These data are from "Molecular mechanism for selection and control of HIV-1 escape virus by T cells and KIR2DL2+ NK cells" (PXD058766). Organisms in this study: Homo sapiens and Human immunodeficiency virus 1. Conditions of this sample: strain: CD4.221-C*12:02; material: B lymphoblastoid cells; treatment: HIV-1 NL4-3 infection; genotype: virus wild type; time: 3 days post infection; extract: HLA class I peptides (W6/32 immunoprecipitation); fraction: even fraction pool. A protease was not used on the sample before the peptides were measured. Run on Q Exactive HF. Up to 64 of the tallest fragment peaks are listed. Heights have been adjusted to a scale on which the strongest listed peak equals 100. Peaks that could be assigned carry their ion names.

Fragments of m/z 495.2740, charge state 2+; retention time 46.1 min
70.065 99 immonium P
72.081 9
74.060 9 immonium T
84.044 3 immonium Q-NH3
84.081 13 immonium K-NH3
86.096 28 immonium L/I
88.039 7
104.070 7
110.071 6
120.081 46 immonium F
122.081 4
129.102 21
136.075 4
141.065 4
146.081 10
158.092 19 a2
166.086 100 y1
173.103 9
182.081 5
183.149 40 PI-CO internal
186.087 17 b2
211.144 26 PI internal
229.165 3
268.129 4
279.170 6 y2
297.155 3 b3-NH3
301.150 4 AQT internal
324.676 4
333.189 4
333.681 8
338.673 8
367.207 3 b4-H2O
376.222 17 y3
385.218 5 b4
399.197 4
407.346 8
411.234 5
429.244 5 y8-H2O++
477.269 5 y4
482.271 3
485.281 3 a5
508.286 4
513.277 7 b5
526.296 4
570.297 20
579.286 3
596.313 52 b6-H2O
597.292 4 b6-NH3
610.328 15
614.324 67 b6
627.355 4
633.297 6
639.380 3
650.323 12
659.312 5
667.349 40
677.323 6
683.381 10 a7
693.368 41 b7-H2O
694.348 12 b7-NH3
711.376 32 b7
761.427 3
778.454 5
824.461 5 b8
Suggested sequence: NAKAQTPIF - 0.99
Modified residues: none
Formula: C45H72N12O13
Calculated monoisotopic mass: 988.5342 Da
Bond coverage: 6 of 8
Protein: Helicase POLQ-like (HELQ, Q8TDG4)
Location: 276-284
Protein's organism: Homo sapiens
Order not fixed by the main ion series: N1-A2, K3-A4